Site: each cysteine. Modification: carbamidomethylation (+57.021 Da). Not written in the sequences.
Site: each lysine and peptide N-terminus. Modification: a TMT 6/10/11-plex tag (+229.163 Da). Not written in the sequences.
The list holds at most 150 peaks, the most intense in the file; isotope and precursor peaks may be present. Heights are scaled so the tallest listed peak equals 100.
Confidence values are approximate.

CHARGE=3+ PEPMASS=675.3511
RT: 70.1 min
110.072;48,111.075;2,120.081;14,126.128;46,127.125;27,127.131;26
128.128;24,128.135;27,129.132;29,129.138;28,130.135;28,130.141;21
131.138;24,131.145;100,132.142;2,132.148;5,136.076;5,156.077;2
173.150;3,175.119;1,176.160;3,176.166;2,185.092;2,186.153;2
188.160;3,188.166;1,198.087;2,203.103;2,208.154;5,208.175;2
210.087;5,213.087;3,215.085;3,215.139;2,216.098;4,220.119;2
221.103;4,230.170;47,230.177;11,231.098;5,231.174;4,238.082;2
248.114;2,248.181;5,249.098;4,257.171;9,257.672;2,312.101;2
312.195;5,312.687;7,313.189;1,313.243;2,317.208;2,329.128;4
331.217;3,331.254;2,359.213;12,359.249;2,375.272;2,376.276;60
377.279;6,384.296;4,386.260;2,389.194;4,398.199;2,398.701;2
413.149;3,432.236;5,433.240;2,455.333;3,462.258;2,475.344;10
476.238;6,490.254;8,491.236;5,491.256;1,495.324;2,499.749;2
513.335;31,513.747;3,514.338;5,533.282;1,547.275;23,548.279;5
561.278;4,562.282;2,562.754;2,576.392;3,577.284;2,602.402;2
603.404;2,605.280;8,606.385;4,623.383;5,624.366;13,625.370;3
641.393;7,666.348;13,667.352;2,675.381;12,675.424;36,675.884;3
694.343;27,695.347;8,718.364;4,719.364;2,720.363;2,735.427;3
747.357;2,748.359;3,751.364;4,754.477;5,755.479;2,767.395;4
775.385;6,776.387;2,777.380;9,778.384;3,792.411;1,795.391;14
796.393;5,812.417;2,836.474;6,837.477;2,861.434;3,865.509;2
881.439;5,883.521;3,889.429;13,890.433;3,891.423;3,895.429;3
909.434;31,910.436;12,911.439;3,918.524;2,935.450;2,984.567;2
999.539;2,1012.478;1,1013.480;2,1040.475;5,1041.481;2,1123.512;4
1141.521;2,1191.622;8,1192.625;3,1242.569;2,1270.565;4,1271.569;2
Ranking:
1. EMGFTNMTEIQHK, 0.99
PTMs: only the fixed ones
Chemical formula: C82[13C]8H144N20[15N]2O26S2
Calculated mass: 2023.0273 Da
Share of listed intensity explained: 75%
Cleavages seen: 12 of 12
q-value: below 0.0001
Taxon: Homo sapiens
Observed mass: 2023.031 Da
Order taken from the database: none
Identified fragments: immonium H at 110.072 | immonium H 13C at 111.075 | immonium F at 120.081 | tag reporter at 126.128 | tag reporter at 127.125 | tag reporter at 127.131 | tag reporter at 128.128 | tag reporter at 128.135 | tag reporter at 129.132 | tag reporter at 129.138 | tag reporter at 130.135 | tag reporter at 130.141 | tag reporter at 131.138 | tag reporter at 131.145 | tag reporter 13C at 132.142 | tag reporter 13C at 132.148 | TN-18 internal at 198.087 | TE-28 internal at 203.103 | TE-18 internal at 213.087 | TN internal at 216.098 | intact tag at 230.170 | TE internal at 231.098 | intact tag 13C at 231.174 | y2^2 at 257.171 | y2^2 13C at 257.672 | y3-17^2 at 312.687 | y3-17^2 13C at 313.189 | a1 at 331.217 | b1 at 359.213 | y1-17 at 359.249 | y1 at 376.276 | y1 13C at 377.279 | a2 at 462.258 | b2 at 490.254 | b2 13C at 491.256 | y2-18 at 495.324 | y2 at 513.335 | y2 13C at 514.338 | b3 at 547.275 | b3 13C at 548.279 | y3-18 at 623.383 | y3-17 at 624.366 | y3-17 13C at 625.370 | y3 at 641.393 | a4 at 666.348 | a4 13C at 667.352 | b4 at 694.343 | b4 13C at 695.347 | y4 at 754.477 | y4 13C at 755.479 | a5 at 767.395 | b5-18 at 777.380 | b5-18 13C at 778.384 | b5 at 795.391 | b5 13C at 796.393 | y5-18 at 865.509 | a6 at 881.439 | y5 at 883.521 | b6-18 at 891.423 | b6 at 909.434 | b6 13C at 910.436 | b6 13C2 at 911.439 | y6 at 984.567 | a7 at 1012.478 | a7 13C at 1013.480 | b7 at 1040.475 | b7 13C at 1041.481 | b8-18 at 1123.512 | b8 at 1141.521 | a9 at 1242.569 | b9 at 1270.565 | b9 13C at 1271.569

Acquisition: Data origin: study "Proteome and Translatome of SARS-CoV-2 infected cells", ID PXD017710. The sample was prepared from Homo sapiens. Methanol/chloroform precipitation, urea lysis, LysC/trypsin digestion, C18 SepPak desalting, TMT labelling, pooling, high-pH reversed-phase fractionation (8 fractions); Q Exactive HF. The proteins underwent trypsin digestion. Mass spectrometer Q Exactive HF, fragmentation HCD.